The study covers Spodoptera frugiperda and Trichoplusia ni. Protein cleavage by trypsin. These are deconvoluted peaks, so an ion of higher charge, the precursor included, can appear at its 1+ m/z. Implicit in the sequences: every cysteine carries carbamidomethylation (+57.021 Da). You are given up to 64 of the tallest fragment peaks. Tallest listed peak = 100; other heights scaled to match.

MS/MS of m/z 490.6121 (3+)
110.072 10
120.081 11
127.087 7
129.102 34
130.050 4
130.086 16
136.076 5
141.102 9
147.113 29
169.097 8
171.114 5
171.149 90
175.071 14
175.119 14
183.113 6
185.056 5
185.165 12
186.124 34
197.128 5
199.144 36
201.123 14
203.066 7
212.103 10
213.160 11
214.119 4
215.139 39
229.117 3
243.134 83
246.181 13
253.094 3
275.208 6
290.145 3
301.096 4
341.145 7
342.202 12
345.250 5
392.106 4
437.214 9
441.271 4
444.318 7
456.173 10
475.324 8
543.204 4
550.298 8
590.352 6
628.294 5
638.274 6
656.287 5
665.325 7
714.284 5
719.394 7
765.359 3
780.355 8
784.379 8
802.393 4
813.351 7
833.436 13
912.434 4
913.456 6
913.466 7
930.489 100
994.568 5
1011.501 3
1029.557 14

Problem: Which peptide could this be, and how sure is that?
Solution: VVLEVPNEDSLKK (prob. 0.99)

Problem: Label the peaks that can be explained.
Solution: y1-H2O = 129.102; y1-NH3 = 130.086; y1 = 147.113; a2 = 171.149; b2 = 199.144; y2 = 275.208; internal PNE = 341.145; internal VLE = 342.202; b4 = 441.271; internal PNED = 456.173; y4 = 475.324; internal PNEDS = 543.204; y5 = 590.352; internal PNEDSL = 656.287; y6 = 719.394; y7 = 833.436; y8-NH3 = 913.466; y8 = 930.489; y9 = 1029.557

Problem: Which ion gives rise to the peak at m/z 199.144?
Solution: The ion b2 gives the peak at m/z 199.144; it corresponds to the first 2 residues (VV), charge 1+.

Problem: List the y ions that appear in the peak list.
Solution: y1, y2, y4, y5, y6, y7, y8 and y9.

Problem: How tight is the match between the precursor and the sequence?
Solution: Taking 490.6118 as the calculated m/z, the error equals +0.5 ppm.